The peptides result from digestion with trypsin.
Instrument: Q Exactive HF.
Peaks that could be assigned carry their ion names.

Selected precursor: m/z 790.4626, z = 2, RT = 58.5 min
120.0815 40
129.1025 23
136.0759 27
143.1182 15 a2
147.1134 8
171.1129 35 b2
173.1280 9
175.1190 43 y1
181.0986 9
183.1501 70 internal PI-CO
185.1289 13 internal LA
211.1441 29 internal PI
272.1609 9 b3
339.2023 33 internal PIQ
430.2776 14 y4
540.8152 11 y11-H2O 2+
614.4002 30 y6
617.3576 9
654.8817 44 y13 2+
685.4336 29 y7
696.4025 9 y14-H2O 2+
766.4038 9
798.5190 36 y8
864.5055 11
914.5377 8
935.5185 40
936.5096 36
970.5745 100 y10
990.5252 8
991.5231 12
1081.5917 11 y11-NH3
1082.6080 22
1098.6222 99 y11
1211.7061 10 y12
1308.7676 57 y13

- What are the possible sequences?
  GLTPIQGDLAAIAAIR
Conf.: very high, 99%

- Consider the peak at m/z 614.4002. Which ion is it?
  That peak, m/z 614.4002, is y6: the last 6 residues (AIAAIR), charge 1+.